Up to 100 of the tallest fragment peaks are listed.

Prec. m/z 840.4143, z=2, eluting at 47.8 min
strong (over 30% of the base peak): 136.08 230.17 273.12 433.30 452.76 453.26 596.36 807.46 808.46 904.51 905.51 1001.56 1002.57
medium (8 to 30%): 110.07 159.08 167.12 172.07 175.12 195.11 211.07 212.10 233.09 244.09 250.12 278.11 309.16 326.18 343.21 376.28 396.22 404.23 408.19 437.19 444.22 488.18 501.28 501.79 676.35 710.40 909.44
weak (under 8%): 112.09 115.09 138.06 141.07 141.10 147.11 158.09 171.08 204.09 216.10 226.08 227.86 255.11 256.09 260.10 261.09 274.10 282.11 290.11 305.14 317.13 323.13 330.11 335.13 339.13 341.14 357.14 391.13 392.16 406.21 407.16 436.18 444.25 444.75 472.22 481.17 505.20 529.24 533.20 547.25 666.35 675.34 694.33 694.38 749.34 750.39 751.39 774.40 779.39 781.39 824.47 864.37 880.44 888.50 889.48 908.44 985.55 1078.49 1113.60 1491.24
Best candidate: TGNYNEPPPNYGK[TMT6plex]
Chance of being right: 0.99
Alternatives: none found
Formula: C72[13C]4H111N18[15N]O24; Cleavages seen: 10 of 12; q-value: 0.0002; Protein match: RNA-binding protein cabeza (caz, Q27294); Location: 31-43; Protein's organism: Drosophila melanogaster; Order taken from the database: T1-G2, N5-E6
Peak annotations: 136.08 (imm(Y)); 141.07 (b2-H2O); 159.08 (b2); 230.17 (cleaved tag); 255.11 (b3-H2O); 256.09 (b3-NH3); 273.12 (b3); 309.16 (int(PPN)); 323.13 (int(NEP-H2O)); 335.13 (int(GNY)); 341.14 (int(NEP)); 376.28 (y1); 392.16 (int(NYN)); 406.21 (int(PPPN)); 407.16 (int(YNE)); 408.19 (a4); 433.30 (y2); 436.18 (b4); 444.25 (y6-NH3²⁺); 444.75 (y6-NH3²⁺ M+1); 452.76 (y6²⁺); 472.22 (int(PPNY)); 501.28 (y7²⁺); 529.24 (int(PPNYG)); 533.20 (b5-NH3); 596.36 (y3); 710.40 (y4); 807.46 (y5); 904.51 (y6); 1001.56 (y7)

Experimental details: Species sampled: Drosophila melanogaster. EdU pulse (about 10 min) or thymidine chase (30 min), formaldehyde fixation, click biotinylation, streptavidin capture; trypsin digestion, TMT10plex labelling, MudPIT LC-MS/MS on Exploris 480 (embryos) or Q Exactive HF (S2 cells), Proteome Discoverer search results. Experimental condition: extract: iPOND streptavidin pull-down of EdU-labelled nascent chromatin; multiplexed conditions: EdU pulse and thymidine chase replicates. Enzymatic digestion was performed using trypsin. Peptide fragmentation: HCD.